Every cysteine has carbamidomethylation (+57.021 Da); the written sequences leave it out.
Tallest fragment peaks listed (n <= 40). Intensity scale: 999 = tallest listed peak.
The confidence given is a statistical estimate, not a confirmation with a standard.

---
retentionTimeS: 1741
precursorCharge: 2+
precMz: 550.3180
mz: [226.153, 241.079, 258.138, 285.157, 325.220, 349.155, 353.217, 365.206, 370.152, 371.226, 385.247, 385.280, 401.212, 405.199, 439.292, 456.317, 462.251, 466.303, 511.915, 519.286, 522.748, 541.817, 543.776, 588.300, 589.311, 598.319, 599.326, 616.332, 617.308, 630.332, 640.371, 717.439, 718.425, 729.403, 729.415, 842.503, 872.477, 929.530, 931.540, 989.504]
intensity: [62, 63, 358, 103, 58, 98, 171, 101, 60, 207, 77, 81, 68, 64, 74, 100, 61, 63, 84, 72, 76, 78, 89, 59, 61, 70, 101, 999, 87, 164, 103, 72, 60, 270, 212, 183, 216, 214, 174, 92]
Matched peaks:
- y5, 519.286
- y6 +P, 616.332
- y7 +L, 729.415
- y7++, 365.206
- y8 +L, 842.503
- y9 +S, 929.530
- b4, 371.226
- y6-H2O, 598.319
- b4-H2O, 353.217
- b5-H2O, 466.303
- prec-NH3++, 541.817
- int ASLL, 385.247
Proposed peptide: VASLLPAKTEA - 99%
Mods: none
Matched intensity: 45%
Bonds covered: 5 of 10
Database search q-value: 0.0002
Order not fixed by the main ion series: V1-A2, A7-A11

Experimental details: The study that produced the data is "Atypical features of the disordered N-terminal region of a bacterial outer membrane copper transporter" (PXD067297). The sample comes from Caulobacter vibrioides NA1000. The sample: strain: NA1000; medium: PYE. Cleaved with trypsin. Which instrument? timsTOF Pro.